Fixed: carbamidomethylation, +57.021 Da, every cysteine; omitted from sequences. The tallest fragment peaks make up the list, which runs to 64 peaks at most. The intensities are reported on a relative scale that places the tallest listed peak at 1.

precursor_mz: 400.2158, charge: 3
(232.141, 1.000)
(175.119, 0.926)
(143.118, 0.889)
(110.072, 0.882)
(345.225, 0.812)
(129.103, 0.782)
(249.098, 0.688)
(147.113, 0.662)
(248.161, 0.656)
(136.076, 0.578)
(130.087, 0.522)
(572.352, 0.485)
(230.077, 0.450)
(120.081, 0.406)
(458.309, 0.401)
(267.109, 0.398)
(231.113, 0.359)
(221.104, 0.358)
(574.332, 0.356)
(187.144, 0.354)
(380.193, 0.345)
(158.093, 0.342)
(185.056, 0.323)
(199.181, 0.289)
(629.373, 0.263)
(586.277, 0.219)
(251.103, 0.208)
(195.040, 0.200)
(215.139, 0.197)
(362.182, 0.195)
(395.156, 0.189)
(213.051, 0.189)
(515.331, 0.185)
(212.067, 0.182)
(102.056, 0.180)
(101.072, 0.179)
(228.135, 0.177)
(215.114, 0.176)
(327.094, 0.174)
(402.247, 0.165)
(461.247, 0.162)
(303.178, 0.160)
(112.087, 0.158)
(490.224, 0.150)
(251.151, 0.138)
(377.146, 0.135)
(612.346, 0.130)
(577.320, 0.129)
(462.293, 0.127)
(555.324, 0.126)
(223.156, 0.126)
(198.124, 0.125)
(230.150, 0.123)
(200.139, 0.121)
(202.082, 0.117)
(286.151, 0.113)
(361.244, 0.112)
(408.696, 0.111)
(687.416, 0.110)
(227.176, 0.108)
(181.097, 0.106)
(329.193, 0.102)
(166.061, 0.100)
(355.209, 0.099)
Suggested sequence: LQ[Deamidated]HLEDTLTK
Confidence in the match: 0.98
Alternatives: n/a
Mods: deamidation on Q2
Calculated mass: 1197.6241 Da
Matched intensity: 25%
Cleavages seen: 6 of 9
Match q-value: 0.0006
Precursor neutral mass: 1197.626 Da
Order taken from the database: L1-H3, L4-E5
Ion assignments:
- Imm-H, 110.072
- y1-H2O, 129.103
- y1, 147.113
- y2, 248.161
- y1-NH3, 130.087
- b3, 380.193
- a2, 215.139
- b3-H2O, 362.182
- Imm-E, 102.056
- y5, 577.320
- y4, 462.293
- y2-H2O, 230.150
- y3, 361.244

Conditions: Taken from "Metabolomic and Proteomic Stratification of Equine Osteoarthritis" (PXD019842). Species: Equus caballus. Experimental condition: material: synovial fluid; extract: native (no depletion). The digestion used trypsin. The spectra were recorded on Q Exactive.